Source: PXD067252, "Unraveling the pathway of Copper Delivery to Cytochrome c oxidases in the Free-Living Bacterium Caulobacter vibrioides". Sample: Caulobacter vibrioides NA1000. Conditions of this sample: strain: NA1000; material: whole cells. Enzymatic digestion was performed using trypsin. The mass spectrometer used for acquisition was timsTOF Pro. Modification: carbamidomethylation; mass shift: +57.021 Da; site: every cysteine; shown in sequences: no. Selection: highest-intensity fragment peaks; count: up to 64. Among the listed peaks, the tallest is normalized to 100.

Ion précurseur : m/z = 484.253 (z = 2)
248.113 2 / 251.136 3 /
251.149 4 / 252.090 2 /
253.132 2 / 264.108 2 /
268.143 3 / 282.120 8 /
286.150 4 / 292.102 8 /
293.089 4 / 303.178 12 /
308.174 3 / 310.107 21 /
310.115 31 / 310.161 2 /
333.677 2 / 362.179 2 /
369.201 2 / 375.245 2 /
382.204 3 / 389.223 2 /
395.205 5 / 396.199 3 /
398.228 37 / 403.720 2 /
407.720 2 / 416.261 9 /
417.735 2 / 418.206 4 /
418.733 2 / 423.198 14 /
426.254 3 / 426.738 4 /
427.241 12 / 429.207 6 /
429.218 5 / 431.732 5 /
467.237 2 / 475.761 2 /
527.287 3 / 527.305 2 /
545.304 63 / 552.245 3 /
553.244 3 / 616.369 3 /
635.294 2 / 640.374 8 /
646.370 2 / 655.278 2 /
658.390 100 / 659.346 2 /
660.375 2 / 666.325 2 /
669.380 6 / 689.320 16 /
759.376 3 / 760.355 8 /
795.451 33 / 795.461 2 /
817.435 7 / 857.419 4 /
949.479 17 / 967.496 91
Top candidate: DGHLELQR
Probability: 0.99
Chemical formula: C40H66N14O14
Calculated mass: 966.4883 Da
Backbone bonds with an ion: 6 of 7
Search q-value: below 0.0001
Protein match: Lipoprotein-releasing system ATP-binding protein LolD 2 (lolD2, Q9A6Z7)
Location: 220-227
Organism: Caulobacter vibrioides
Observed mass: 966.491 Da
Assigned peaks:
  303.18 y2 +QR
  416.26 y3 +L
  545.30 y4 +E
  658.39 y5 +L
  795.45 y6 +H
  398.23 y6²⁺
  426.74 y7²⁺ +G
  310.12 b3 +DGH
  423.20 b4 +L
  552.25 b5 +E
  286.15 y2-NH3
  640.37 y5-H2O
  389.22 y6-H2O²⁺
  417.74 y7-H2O²⁺
  292.10 b3-H2O
  282.12 a3
  395.21 a4
  967.50 prec
  251.15 HL internal
  308.17 GHL internal